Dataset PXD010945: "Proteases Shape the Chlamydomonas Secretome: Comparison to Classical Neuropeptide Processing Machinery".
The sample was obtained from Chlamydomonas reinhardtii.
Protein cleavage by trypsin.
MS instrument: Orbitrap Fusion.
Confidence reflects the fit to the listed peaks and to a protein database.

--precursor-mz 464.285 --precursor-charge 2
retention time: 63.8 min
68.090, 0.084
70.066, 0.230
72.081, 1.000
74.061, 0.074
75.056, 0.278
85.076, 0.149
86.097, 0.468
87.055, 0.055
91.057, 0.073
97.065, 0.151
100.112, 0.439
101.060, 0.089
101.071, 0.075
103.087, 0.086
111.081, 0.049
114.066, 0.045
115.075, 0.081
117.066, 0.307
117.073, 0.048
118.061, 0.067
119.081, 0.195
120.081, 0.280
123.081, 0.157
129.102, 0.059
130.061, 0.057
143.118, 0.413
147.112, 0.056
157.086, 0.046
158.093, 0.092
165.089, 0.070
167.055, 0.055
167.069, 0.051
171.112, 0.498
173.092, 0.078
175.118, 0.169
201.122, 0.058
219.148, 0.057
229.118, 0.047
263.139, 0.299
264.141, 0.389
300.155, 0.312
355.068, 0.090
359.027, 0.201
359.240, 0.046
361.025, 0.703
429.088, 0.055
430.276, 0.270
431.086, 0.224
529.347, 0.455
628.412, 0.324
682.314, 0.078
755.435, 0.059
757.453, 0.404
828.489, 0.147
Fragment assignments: 72.08 is immonium V | 171.11 is b(2) | 86.10 is immonium L/I | 529.35 is y(5) | 143.12 is a(2) | 757.45 is y(7) | 628.41 is y(6) | 300.16 is b(3) | 430.28 is y(4) | 175.12 is y(1) | 828.49 is y(8) | 158.09 is y(1)-NH3 | 201.12 is internal-EV-CO | 229.12 is internal-EV | 359.24 is y(3)
Likeliest peptide: VAEVVALAR, probability 99%
Formula: C41H74N12O12; Calculated mass: 926.5549 Da; Bond coverage: 7 of 8; Species: Chlamydomonas reinhardtii; Measured neutral mass: 926.555 Da; Residues the ladder does not order: L7-A8